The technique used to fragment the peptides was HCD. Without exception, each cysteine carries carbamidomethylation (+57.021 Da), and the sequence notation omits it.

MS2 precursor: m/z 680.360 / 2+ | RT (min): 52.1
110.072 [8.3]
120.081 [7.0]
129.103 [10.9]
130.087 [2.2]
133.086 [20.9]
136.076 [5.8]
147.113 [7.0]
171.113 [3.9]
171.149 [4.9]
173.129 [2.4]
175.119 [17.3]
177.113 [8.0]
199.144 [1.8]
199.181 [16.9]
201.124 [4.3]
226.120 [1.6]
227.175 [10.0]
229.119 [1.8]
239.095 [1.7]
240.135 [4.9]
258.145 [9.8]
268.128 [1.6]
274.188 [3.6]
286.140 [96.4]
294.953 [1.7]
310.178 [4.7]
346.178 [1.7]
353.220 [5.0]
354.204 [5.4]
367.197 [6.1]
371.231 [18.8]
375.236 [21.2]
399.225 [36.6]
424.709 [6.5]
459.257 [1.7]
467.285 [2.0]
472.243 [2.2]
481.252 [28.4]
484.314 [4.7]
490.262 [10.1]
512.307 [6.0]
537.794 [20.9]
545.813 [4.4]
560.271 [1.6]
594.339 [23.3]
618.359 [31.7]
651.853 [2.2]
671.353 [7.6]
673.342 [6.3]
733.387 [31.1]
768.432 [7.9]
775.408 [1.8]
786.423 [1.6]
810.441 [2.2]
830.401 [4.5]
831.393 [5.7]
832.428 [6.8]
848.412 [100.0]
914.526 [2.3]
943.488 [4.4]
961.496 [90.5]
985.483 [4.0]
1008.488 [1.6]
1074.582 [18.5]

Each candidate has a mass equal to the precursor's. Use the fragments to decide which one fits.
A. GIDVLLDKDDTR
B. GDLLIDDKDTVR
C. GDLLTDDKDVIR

B, sequence GDLLIDDKDTVR. Per candidate, the matched b and y ions number 6 for A, 19 for B and 9 for C.

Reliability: 99%
Matched peaks: int TV-CO = 173.13, y1 = 175.12, int LL-CO = 199.18, int TV = 201.12, int LL = 227.18, int DL = 229.12, a3 = 258.15, b3-H2O = 268.13, y2 = 274.19, b3 = 286.14, y6(2+) = 367.20, a4 = 371.23, y3 = 375.24, b4 = 399.23, y7(2+) = 424.71, int IDDK = 472.24, y8(2+) = 481.25, a5 = 484.31, y4 = 490.26, b5 = 512.31, y9(2+) = 537.79, y10(2+) = 594.34, y5 = 618.36, y11(2+) = 651.85, p-H2O(2+) = 671.35, y6 = 733.39, y7-H2O = 830.40, y7-NH3 = 831.39, y7 = 848.41, y8-H2O = 943.49, y8 = 961.50, b9 = 985.48, y9 = 1074.58